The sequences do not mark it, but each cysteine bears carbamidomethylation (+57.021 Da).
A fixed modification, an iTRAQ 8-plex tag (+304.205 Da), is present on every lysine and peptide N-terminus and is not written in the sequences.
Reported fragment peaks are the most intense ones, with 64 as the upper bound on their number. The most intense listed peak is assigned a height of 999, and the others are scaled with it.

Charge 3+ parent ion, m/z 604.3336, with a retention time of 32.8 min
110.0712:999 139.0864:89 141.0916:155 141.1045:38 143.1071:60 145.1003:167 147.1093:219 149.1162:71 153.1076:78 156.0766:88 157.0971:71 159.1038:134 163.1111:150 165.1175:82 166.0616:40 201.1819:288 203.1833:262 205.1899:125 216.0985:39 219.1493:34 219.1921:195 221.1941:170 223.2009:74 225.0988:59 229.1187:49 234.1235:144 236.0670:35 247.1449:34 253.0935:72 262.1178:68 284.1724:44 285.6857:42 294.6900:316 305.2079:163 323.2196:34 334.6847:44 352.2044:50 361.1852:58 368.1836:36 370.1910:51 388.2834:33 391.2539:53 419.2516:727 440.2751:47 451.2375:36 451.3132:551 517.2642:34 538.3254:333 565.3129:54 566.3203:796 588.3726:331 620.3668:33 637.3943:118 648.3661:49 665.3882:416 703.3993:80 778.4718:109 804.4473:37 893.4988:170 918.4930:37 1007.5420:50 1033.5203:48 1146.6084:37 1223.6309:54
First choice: NFVLDNTDHK
Assignment confidence: 99%
Runners-up: none close
Modifications: only the fixed ones | Formula: C66[13C]14H127N21[15N]2O24 | Error: -2.5 ppm | Matched intensity: 62% | Bond coverage: 9 of 9 | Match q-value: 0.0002 | Observed mass: 1809.979 Da
Explained peaks: 110.07 = Imm-H, 216.10 = NT internal, 219.15 = FV-28 internal, 225.10 = DH-28 internal, 229.12 = LD internal, 247.14 = FV internal, 253.09 = DH internal, 294.69 = y2^2+, 352.20 = y3^2+, 391.25 = a1, 419.25 = b1, 451.24 = y5-17^2+, 451.31 = y1, 517.26 = y6^2+, 538.33 = a2, 566.32 = b2, 588.37 = y2, 637.39 = a3, 648.37 = b3-17, 665.39 = b3, 703.40 = y3, 778.47 = b4, 804.45 = y4, 893.50 = b5, 918.49 = y5, 1007.54 = b6, 1033.52 = y6, 1146.61 = y7

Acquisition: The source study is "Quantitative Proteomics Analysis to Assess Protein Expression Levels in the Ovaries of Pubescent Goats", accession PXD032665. Material from Capra hircus was analysed. Sample conditions: strain: Anhui white goat; material: ovary; itraq mix: prepubertal and pubertal ovaries. The proteins had been digested by trypsin. Recorded on Q Exactive HF.